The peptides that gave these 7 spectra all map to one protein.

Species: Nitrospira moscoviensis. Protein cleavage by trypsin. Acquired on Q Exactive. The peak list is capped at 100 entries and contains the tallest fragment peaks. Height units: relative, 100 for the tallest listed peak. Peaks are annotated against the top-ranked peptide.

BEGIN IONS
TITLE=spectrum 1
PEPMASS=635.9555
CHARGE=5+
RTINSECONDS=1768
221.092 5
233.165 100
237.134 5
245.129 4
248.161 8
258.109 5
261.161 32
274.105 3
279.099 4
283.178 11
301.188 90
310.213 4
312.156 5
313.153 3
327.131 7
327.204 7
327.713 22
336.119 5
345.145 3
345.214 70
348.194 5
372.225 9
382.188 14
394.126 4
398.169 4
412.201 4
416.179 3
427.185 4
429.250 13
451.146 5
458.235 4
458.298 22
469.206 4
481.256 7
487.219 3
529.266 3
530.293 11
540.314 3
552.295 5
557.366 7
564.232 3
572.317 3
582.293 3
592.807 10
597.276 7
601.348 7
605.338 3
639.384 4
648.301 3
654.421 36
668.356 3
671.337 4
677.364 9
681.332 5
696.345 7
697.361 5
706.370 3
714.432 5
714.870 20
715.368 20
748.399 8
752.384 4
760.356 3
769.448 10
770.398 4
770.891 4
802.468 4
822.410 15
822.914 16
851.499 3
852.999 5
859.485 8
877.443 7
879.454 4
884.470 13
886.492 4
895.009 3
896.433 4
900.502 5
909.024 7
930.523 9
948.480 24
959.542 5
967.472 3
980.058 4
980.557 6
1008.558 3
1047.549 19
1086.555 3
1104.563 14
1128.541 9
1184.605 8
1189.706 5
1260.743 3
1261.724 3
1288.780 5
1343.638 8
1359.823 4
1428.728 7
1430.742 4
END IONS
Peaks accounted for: 248.161 is y2; 345.214 is y3; 458.298 is y4; 557.366 is y5; 654.421 is y6; 327.713 is y6²⁺; 769.448 is y7; 884.470 is y8; 1104.563 is y10; 859.485 is y25³⁺; 258.109 is b3; 416.179 is b5; 487.219 is b6; 671.337 is b8; 930.523 is b20²⁺; 980.058 is b21²⁺; 327.204 is y3-H2O; 1086.555 is y10-H2O; 398.169 is b5-H2O; 469.206 is b6-H2O; 582.293 is b7-H2O; 274.105 is internal DGT; 283.178 is internal KGP; 310.213 is internal PVL; 312.156 is internal DPV; 313.153 is internal GPTG; 336.119 is internal GYD; 394.126 is internal YDD; 427.185 is internal DDPV; 451.146 is internal GYDD; 980.557 is b21²⁺ isotope
Sequences that fit:
  AADGTALAGLKTHLKGPTGVVIGYDDPVLPTK, probability 99%
Probable second peptide in the scan: FLSQPFHVAEAFTGAPGK (3+), giving 261.161 is b2; 301.188 is y3; 348.194 is b3; 372.225 is y4; 429.250 is y5; 530.293 is y6; 677.364 is y7; 748.399 is y8; 877.443 is y9; 948.480 is y10; 1047.549 is y11; 1184.605 is y12; 1428.728 is y14

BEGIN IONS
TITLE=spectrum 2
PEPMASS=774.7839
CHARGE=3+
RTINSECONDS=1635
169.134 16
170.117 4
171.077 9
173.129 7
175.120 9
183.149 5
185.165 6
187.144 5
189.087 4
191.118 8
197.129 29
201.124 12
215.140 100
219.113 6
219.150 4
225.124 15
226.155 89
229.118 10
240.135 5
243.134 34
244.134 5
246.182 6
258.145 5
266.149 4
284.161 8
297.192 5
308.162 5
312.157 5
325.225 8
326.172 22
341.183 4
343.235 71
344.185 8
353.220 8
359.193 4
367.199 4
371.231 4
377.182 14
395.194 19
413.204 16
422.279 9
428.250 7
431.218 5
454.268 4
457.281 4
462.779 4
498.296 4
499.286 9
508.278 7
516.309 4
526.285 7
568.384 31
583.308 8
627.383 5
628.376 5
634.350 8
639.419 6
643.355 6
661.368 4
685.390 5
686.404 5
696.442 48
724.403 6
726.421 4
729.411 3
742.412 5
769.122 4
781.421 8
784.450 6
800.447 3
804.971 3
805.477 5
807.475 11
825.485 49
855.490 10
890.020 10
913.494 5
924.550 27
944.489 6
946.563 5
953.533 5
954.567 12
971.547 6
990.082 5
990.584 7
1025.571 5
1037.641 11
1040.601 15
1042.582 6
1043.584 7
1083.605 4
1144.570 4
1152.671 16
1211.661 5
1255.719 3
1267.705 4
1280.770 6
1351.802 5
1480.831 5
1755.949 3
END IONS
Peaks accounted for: 246.182 is y2; 343.235 is y3; 568.384 is y5; 639.419 is y6; 696.442 is y7; 825.485 is y8; 924.550 is y9; 462.779 is y9²⁺; 1037.641 is y10; 1152.671 is y11; 1280.770 is y12; 1351.802 is y13; 1480.831 is y14; 804.971 is y15²⁺; 890.020 is y17²⁺; 946.563 is y18²⁺; 990.082 is y19²⁺; 1040.601 is y20²⁺; 243.134 is b2; 344.185 is b3; 431.218 is b4; 971.547 is b9; 1042.582 is b10; 643.355 is b12²⁺; 325.225 is y3-H2O; 807.475 is y8-H2O; 454.268 is y9-NH3²⁺; 225.124 is b2-H2O; 326.172 is b3-H2O; 413.204 is b4-H2O; 526.285 is b5-H2O; 583.308 is b6-H2O; 953.533 is b9-H2O; 1025.571 is b10-NH3; 1267.705 is b12-H2O; 634.350 is b12-H2O²⁺; 215.140 is a2; 169.134 is internal PV-CO; 171.077 is internal TS-H2O; 173.129 is internal SL-CO; 189.087 is internal TS; 197.129 is internal PV; 201.124 is internal SL; 226.155 is internal PK; 229.118 is internal DL; 240.135 is internal KE-H2O; 258.145 is internal KE; 297.192 is internal APK; 353.220 is internal LKE-H2O; 359.193 is internal TSLG; 371.231 is internal LKE; 422.279 is internal PKPV; 428.250 is internal GLKE; 457.281 is internal KEAK; 805.477 is y15²⁺ isotope; 990.584 is y19²⁺ isotope; 1043.584 is b10 isotope
Sequences that fit:
  ELTSLGLKEAKDLVEGAPKPVK, probability 99%

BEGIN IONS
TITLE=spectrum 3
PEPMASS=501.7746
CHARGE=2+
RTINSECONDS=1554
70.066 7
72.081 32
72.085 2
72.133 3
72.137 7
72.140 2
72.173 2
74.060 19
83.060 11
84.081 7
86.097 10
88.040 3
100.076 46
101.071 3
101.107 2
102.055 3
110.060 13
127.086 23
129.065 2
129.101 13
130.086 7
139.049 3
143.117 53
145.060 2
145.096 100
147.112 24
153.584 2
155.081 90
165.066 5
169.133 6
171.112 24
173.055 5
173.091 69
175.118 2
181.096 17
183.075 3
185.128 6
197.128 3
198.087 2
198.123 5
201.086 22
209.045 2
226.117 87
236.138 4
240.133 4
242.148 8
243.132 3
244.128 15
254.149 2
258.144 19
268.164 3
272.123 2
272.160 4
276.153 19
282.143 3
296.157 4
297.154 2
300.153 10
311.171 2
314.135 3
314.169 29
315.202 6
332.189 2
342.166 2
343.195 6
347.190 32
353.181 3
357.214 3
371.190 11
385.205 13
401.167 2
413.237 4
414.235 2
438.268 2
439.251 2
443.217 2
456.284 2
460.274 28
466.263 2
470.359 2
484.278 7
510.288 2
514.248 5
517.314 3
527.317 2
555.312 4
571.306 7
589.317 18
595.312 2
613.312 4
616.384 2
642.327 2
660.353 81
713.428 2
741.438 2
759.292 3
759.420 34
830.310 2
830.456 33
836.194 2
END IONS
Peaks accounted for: 147.112 is y1; 276.153 is y2; 347.190 is y3; 460.274 is y4; 589.317 is y5; 660.353 is y6; 759.420 is y7; 830.456 is y8; 173.091 is b2; 244.128 is b3; 343.195 is b4; 414.235 is b5; 129.101 is y1-H2O; 130.086 is y1-NH3; 258.144 is y2-H2O; 571.306 is y5-H2O; 155.081 is b2-H2O; 226.117 is b3-H2O; 145.096 is a2; 315.202 is a4; 143.117 is internal AV-CO; 171.112 is internal AV; 183.075 is internal AE-H2O; 185.128 is internal LA; 201.086 is internal AE; 242.148 is internal AVA; 243.132 is internal EL; 254.149 is internal TAV-H2O; 272.160 is internal TAV; 282.143 is internal VAE-H2O; 296.157 is internal AEL-H2O; 300.153 is internal VAE; 314.169 is internal AEL; 371.190 is internal AVAE; 385.205 is internal AELA; 413.237 is internal VAEL; 72.081 is imm. V; 74.060 is imm. T; 84.081 is imm. K-NH3; 86.097 is imm. L/I; 101.107 is imm. K; 102.055 is imm. E
Sequences that fit:
  ATAVAELAEK, probability 99%

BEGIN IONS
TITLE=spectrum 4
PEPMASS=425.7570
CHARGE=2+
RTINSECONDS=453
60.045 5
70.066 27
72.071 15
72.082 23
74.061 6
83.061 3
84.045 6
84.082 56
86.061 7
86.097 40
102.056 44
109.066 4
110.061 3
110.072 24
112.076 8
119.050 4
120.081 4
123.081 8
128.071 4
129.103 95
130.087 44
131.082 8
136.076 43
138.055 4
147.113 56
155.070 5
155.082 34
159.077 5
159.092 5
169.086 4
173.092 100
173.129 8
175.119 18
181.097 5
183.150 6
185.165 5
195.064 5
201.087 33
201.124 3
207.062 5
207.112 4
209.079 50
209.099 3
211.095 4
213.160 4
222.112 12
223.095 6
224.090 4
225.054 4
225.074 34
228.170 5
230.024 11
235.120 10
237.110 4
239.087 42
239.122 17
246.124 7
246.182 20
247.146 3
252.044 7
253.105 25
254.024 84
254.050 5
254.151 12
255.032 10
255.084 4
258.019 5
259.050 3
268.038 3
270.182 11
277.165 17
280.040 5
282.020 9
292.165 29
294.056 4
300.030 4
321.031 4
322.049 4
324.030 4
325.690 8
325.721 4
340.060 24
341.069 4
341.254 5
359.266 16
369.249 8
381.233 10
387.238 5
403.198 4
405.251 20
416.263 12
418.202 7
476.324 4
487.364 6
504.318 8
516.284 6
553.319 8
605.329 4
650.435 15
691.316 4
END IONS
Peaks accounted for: 147.113 is y1; 246.182 is y2; 359.266 is y3; 487.364 is y4; 650.435 is y5; 325.721 is y5²⁺; 201.087 is b2; 605.329 is b5; 129.103 is y1-H2O; 130.087 is y1-NH3; 228.170 is y2-H2O; 341.254 is y3-H2O; 381.233 is y6-H2O²⁺; 173.092 is a2; 405.251 is internal YKI; 504.318 is internal YKIV; 72.082 is imm. V; 84.045 is imm. E-H2O; 84.082 is imm. K-NH3; 86.097 is imm. L/I; 102.056 is imm. E; 136.076 is imm. Y
Sequences that fit:
  AEYKIVK, probability 95%

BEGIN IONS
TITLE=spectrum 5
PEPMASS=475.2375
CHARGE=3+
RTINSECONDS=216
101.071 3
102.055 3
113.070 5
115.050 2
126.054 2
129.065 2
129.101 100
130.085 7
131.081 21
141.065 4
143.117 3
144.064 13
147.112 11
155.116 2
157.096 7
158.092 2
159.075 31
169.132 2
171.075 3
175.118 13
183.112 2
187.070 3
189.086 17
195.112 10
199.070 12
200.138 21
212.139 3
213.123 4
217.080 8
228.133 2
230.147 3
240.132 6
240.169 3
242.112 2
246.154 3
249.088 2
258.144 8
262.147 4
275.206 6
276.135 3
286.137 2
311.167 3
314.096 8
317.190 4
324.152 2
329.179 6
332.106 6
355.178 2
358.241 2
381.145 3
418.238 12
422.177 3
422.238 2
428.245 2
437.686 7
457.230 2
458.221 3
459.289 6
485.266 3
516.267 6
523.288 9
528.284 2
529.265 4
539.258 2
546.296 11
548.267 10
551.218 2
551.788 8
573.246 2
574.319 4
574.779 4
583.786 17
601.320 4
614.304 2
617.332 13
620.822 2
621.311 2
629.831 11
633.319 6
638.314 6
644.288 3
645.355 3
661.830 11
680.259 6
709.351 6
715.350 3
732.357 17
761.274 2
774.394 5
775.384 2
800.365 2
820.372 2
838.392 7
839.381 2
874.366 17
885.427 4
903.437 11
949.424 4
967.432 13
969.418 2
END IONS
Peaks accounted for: 147.112 is y1; 275.206 is y2; 422.238 is y3; 523.288 is y4; 262.147 is y4²⁺; 638.314 is y5; 709.351 is y6; 355.178 is y6²⁺; 838.392 is y7; 967.432 is y8; 548.267 is y9²⁺; 583.786 is y10²⁺; 633.319 is y11²⁺; 661.830 is y12²⁺; 159.075 is b2; 258.144 is b3; 329.179 is b4; 715.350 is b7; 129.101 is y1-H2O; 130.085 is y1-NH3; 358.241 is y3-CH4SO; 459.289 is y4-CH4SO; 574.319 is y5-CH4SO; 645.355 is y6-CH4SO; 774.394 is y7-CH4SO; 903.437 is y8-CH4SO; 949.424 is y8-H2O; 516.267 is y9-CH4SO²⁺; 539.258 is y9-H2O²⁺; 551.788 is y10-CH4SO²⁺; 574.779 is y10-H2O²⁺; 601.320 is y11-CH4SO²⁺; 629.831 is y12-CH4SO²⁺; 141.065 is b2-H2O; 240.132 is b3-H2O; 311.167 is b4-H2O; 131.081 is a2; 230.147 is a3; 228.133 is internal GVA; 428.245 is internal VAKE; 458.221 is internal AKEE; 102.055 is imm. E
Sequences that fit:
  TGVAKEEADTM[+15.9949]KK, probability 99%
Probable second peptide in the scan: DTDAQTAAR (2+), giving 175.118 is y1; 217.080 is b2; 246.154 is y2; 317.190 is y3; 332.106 is b3; 418.238 is y4; 546.296 is y5; 617.332 is y6; 732.357 is y7

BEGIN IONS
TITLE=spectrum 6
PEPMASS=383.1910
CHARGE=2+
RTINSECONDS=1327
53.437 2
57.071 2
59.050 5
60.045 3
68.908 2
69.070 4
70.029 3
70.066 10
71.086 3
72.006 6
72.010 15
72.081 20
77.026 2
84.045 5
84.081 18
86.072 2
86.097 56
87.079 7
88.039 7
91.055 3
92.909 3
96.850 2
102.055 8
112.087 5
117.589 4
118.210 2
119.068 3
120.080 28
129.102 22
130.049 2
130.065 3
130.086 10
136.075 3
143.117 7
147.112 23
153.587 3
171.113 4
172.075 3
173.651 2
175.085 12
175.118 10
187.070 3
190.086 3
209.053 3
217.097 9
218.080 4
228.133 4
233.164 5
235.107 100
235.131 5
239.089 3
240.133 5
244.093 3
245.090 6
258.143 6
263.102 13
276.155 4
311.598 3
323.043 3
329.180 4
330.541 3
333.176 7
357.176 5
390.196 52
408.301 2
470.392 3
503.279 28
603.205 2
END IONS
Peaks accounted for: 147.112 is y1; 276.155 is y2; 333.176 is y3; 390.196 is y4; 503.279 is y5; 263.102 is b2; 129.102 is y1-H2O; 130.086 is y1-NH3; 258.143 is y2-H2O; 245.090 is b2-H2O; 88.039 is a1; 235.107 is a2; 143.117 is internal IG-CO; 171.113 is internal IG; 187.070 is internal GE; 228.133 is internal IGG; 244.093 is internal GGE; 357.176 is internal IGGE; 84.045 is imm. E-H2O; 84.081 is imm. K-NH3; 86.097 is imm. L/I; 102.055 is imm. E; 120.080 is imm. F
Sequences that fit:
  DFIGGEK, probability 95%

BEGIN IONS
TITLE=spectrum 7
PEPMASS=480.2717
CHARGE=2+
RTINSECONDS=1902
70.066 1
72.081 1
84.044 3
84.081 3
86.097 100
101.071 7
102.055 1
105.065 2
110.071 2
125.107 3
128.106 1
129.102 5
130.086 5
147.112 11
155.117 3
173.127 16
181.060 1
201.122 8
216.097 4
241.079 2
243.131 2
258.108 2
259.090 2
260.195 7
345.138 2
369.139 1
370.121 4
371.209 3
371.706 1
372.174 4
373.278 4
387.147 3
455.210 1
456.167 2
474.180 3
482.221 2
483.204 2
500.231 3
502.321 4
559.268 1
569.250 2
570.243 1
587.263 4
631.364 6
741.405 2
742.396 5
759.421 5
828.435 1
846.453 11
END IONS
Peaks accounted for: 147.112 is y1; 260.195 is y2; 373.278 is y3; 502.321 is y4; 631.364 is y5; 759.421 is y6; 846.453 is y7; 201.122 is b2; 587.263 is b5; 129.102 is y1-H2O; 130.086 is y1-NH3; 741.405 is y6-H2O; 742.396 is y6-NH3; 371.209 is y6-H2O²⁺; 828.435 is y7-H2O; 569.250 is b5-H2O; 570.243 is b5-NH3; 173.127 is a2; 559.268 is a5; 216.097 is internal SQ; 241.079 is internal EE-H2O; 243.131 is internal EL; 258.108 is internal QE; 259.090 is internal EE; 345.138 is internal SQE; 369.139 is internal QEE-H2O; 372.174 is internal EEL; 387.147 is internal QEE; 474.180 is internal SQEE; 500.231 is internal QEEL; 84.044 is imm. E-H2O; 84.081 is imm. K-NH3; 86.097 is imm. L/I; 101.071 is imm. Q; 102.055 is imm. E
Sequences that fit:
  LSQEELIK, probability 99%

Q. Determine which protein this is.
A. Multifunctional fusion protein (rplJL, A0A0K2G9H7).

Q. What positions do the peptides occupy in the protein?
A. ATAVAELAEK (7-16), AEYKIVK (48-54), AADGTALAGLKTHLKGPTGVVIGYDDPVLPTK (61-92), DFIGGEK (96-102), LSQEELIK (186-193), ELTSLGLKEAKDLVEGAPKPVK (266-287), TGVAKEEADTMKK (288-300).

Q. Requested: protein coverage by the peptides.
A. 99 of 312 amino acid residues (32%).